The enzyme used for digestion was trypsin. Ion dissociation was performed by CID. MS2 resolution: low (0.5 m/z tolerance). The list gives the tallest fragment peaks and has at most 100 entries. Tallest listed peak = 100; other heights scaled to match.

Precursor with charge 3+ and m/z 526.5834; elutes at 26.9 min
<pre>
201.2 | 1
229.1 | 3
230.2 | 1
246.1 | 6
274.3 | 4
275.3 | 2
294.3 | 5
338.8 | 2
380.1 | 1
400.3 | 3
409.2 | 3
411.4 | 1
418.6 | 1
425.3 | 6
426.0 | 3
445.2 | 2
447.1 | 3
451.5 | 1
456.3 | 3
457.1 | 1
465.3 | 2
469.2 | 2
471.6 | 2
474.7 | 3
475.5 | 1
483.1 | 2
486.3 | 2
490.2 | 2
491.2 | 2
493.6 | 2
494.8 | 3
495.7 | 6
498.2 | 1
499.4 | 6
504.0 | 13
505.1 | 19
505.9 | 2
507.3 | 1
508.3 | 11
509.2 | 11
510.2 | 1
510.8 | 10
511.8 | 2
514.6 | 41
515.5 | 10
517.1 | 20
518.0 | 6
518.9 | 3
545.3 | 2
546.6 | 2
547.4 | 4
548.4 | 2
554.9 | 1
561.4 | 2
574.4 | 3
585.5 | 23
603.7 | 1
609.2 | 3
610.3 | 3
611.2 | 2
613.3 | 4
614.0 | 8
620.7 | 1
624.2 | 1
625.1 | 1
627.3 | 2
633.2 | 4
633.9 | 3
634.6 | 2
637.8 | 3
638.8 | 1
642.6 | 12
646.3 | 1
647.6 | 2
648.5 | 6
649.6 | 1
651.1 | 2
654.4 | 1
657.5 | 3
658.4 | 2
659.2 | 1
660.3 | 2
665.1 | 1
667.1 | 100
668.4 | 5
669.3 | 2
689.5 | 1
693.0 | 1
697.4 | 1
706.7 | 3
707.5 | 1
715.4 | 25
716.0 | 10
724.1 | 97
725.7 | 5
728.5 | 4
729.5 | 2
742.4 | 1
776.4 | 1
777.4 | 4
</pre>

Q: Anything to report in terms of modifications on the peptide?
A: No.

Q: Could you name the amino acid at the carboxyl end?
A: K, lysine.

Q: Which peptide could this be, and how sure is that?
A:
#1 MNYYNTDKSNLSK - 90%

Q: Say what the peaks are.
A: y9 2+ = 504.0, y10 2+ +Y = 585.5, y11 2+ +Y = 667.1, y12 2+ +N = 724.1, b2 +MN = 246.1, b3 +Y = 409.2

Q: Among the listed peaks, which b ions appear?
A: b2 and b3.

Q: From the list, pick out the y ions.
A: y9, y10, y11 and y12.

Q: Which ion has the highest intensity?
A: Assignment for m/z 667.1: y11 2+, i.e. the last 11 residues (YYNTDKSNLSK), charge 2+.